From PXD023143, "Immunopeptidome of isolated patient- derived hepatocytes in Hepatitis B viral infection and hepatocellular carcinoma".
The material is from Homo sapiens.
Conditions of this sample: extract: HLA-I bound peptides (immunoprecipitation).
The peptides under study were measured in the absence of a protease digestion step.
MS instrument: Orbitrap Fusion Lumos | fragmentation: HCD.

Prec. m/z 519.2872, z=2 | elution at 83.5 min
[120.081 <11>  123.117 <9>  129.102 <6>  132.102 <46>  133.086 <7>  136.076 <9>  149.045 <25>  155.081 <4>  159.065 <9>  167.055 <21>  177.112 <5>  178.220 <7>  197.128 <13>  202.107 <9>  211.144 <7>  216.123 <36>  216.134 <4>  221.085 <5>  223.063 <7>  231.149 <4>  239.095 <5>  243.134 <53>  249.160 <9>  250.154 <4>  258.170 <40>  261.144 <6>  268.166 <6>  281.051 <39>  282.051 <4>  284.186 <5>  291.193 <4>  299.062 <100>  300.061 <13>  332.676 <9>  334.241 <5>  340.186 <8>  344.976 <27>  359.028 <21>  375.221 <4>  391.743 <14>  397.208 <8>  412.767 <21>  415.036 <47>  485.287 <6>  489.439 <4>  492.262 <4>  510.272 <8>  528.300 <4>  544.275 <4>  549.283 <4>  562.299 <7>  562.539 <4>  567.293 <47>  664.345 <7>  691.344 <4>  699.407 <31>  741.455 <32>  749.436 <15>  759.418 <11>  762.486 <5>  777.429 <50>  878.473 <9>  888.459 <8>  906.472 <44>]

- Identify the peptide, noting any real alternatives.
  1) KSFFGPLEL (0.99)

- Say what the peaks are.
  m/z 120.08: immonium F
m/z 132.10: y1
m/z 216.13: b2
m/z 243.13: y2-H2O
m/z 261.14: y2
m/z 268.17: int GPL
m/z 332.68: b6 2+
m/z 340.19: int PLE
m/z 397.21: int GPLE
m/z 492.26: b4-H2O
m/z 510.27: b4
m/z 528.30: y5
m/z 549.28: b5-H2O
m/z 567.29: b5
m/z 664.35: b6
m/z 749.44: a7
m/z 759.42: b7-H2O
m/z 777.43: b7
m/z 878.47: a8
m/z 888.46: b8-H2O
m/z 906.47: b8

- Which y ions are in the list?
  y1, y2 and y5.